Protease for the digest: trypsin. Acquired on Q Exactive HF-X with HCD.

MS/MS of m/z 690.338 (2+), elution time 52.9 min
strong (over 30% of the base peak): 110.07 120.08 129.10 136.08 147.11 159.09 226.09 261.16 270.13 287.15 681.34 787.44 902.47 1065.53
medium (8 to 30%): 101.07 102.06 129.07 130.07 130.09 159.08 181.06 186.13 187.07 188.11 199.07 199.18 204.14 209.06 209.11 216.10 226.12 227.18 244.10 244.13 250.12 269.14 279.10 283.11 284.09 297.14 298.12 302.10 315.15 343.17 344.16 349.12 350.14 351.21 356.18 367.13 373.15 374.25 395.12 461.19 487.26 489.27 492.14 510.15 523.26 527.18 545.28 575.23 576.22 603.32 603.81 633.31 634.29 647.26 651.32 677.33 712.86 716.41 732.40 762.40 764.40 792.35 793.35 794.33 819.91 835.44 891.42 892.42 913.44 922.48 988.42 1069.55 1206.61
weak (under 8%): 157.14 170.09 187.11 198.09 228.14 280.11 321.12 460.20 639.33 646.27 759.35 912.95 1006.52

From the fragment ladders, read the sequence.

The precursor sits at m/z 690.338 with charge 2+, so the neutral mass is 1378.661 Da.

With water plus a proton (19.018) as the starting point, the y ladder from the C-terminus reads:
y1 147.11: +128.09 = K
y2 261.16: +114.05 = N
y3 374.25: +113.09 = L/I
y4 489.27: +115.02 = D
y5 603.32: +114.05 = N
y6 716.41: +113.09 = L/I
y7 787.44: +71.03 = A
y8 902.47: +115.03 = D
y9 1065.53: +163.06 = Y
Intact peptide (MH+) less the final y ion: 314.14 = a gap that could be Q + W

Putting the steps together: [gap 314.14]YDALNDLNK. This is not a full sequence. Read L as L or I.

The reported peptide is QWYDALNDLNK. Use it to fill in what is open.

314.14 Da is QW, whose residues add up to 314.138.
Whole peptide: calculated 1378.652 Da, measured 1378.661.

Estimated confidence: 0.90
Peaks accounted for: 147.11 [y1]; 261.16 [y2]; 374.25 [y3]; 489.27 [y4]; 603.32 [y5]; 716.41 [y6]; 787.44 [y7]; 902.47 [y8]; 1065.53 [y9]; 315.15 [b2]; 129.10 [y1-H2O]; 130.09 [y1-NH3]; 244.13 [y2-NH3]; 297.14 [b2-H2O]; 298.12 [b2-NH3]; 461.19 [b3-NH3]; 575.23 [b4-H2O]; 576.22 [b4-NH3]; 646.27 [b5-H2O]; 647.26 [b5-NH3]; 988.42 [b8-H2O]; 101.07 [a1]; 287.15 [a2]; 681.34 [p-H2O^2+]; 159.08 [internal DA-CO]; 187.07 [internal DA]; 228.14 [internal LN]; 279.10 [internal YD]; 343.17 [internal LND]; 350.14 [internal YDA]; 136.08 [Imm-Y]; 159.09 [Imm-W]
Probable second peptide in the scan: ENGEDVFAHFSAIQGDGFK, charge 3, m/z 690.00; its peaks: 244.10 [b2]; 351.21 [y3]; 523.26 [y5]; 651.32 [y6]; 764.40 [y7]; 835.44 [y8]; 922.48 [y9]; 1069.55 [y10]; 1206.61 [y11]